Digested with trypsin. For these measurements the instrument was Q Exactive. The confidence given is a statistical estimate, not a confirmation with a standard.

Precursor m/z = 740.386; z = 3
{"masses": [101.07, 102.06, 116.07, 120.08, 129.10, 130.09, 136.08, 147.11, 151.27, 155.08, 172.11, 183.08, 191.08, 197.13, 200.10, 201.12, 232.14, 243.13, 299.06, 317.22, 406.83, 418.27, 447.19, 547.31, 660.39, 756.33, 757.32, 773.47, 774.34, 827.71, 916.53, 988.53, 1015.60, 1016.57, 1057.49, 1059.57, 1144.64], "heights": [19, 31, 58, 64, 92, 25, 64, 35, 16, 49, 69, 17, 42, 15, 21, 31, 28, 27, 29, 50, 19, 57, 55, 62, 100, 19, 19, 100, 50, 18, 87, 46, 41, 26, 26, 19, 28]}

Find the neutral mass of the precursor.
First m/z − 1.00728, then × 3: 2218.136 Da.

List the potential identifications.
1. QAPSFDQLSTEVE(+14.02)ILETGIK (90%)

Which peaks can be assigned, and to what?
  101.07 a1
  102.06 immonium E
  120.08 immonium F
  129.10 y1-H2O
  130.09 y1-NH3
  147.11 y1
  172.11 a2
  183.08 b2-NH3
  200.10 b2
  201.12 y4-NH3++
  243.13 VE(+14.02) internal
  317.22 y3
  418.27 y4
  447.19 PSFD internal
  547.31 y5
  660.39 y6
  756.33 b7-H2O
  757.32 b7-NH3
  773.47 y7
  774.34 b7
  916.53 y8
  1015.60 y9
  1057.49 b10-H2O
  1144.64 y10

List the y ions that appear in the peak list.
y1, y3, y4, y5, y6, y7, y8, y9 and y10.

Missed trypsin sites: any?
It has none.

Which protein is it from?
ATP synthase subunit beta (atpD, P37809), residues 121 to 140.